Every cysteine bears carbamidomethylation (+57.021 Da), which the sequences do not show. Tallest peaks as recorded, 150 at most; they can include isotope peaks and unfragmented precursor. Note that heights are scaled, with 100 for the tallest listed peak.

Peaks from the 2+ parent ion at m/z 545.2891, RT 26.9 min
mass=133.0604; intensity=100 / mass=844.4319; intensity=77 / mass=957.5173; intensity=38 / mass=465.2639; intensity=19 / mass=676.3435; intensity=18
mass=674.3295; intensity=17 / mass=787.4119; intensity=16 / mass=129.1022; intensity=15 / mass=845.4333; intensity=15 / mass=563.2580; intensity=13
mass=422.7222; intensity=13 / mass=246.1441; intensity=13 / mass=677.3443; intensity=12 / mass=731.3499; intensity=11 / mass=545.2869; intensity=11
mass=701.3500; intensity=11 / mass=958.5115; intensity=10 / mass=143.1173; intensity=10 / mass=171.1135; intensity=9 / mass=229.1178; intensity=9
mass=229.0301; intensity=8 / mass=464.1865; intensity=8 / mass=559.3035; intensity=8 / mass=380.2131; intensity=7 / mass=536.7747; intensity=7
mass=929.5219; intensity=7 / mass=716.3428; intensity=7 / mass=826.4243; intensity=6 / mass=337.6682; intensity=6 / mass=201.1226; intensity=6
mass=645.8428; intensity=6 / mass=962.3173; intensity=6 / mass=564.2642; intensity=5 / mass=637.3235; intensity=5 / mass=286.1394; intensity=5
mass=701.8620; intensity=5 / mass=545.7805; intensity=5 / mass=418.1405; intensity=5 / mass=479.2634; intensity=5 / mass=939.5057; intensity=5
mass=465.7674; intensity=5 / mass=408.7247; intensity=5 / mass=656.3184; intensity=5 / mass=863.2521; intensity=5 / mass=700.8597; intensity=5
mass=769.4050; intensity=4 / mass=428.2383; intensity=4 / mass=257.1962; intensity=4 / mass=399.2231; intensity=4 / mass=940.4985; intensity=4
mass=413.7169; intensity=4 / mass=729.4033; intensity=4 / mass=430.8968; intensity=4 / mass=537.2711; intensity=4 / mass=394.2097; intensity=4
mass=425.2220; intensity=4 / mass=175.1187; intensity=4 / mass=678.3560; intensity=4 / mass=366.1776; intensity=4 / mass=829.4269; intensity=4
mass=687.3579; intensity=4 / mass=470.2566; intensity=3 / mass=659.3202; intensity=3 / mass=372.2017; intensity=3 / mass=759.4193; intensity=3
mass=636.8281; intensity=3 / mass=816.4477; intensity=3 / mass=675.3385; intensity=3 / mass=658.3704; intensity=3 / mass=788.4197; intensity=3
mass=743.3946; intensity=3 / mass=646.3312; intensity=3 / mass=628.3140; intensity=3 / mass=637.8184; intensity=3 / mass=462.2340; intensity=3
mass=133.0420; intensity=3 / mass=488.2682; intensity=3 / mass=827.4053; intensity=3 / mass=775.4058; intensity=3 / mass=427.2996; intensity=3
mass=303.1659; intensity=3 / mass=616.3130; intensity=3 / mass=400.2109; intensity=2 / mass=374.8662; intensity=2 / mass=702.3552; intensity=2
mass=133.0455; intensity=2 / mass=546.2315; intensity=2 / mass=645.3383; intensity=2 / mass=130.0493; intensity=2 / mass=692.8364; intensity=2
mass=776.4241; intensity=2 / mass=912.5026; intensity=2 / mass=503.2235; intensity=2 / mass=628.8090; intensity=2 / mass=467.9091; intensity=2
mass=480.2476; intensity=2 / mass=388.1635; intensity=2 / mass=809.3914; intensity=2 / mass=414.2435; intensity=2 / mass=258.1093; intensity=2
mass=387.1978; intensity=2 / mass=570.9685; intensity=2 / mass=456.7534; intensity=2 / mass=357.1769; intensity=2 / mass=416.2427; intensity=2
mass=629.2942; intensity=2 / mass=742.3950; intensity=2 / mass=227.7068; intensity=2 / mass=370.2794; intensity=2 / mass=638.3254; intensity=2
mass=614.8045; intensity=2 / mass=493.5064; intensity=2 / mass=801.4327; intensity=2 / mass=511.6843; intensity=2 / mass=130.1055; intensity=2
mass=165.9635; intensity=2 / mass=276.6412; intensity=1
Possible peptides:
  KKCAADLGLN: 99%
Modified residues: only the fixed ones
Molecular formula: C45H80N14O15S
Calculated monoisotopic mass: 1088.5648 Da
Precursor error: -1.1 ppm
Bond coverage: 7 of 9
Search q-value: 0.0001
Protein: Adenosine 5'-monophosphoramidase HINT1 (HINT1, P49773)
Residues: 82-91
Protein's organism: Homo sapiens
Measured neutral mass: 1088.564 Da
Order not shown by the fragments: C3-A4
Matched peaks: 133.0604 = y1; 844.4319 = b8; 957.5173 = b9; 674.3295 = b6; 787.4119 = b7; 845.4333 = b8 isotope; 422.7222 = b8^2+; 246.1441 = y2; 545.2869 = precursor^2+; 143.1173 = internal LG-CO; 171.1135 = internal LG; 229.1178 = y2-NH3; 559.3035 = b5; 536.7747 = precursor-NH3^2+; 929.5219 = a9; 826.4243 = b8-H2O; 337.6682 = b6^2+; 286.1394 = y3-NH3; 418.1405 = internal CAAD; 479.2634 = b9^2+; 939.5057 = b9-H2O; 656.3184 = b6-H2O; 769.4050 = b7-H2O; 257.1962 = b2; 399.2231 = internal DLGL; 413.7169 = b8-H2O^2+; 537.2711 = precursor-NH3^2+ isotope; 394.2097 = b7^2+; 470.2566 = b4-H2O; 759.4193 = a7; 675.3385 = b6 isotope; 788.4197 = b7 isotope; 646.3312 = a6; 133.0420 = imm C(cam); 488.2682 = b4; 827.4053 = b8-NH3; 303.1659 = y3; 258.1093 = internal AAD; 357.1769 = internal ADLG

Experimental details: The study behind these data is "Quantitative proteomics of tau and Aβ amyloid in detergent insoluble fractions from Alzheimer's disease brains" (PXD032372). The biological material was derived from Homo sapiens. Experimental condition: material: frontal cortex; clinical group: Alzheimer's disease. enzyme=Lys-N. Tandem mass spectra were obtained on Orbitrap Eclipse by means of HCD fragmentation.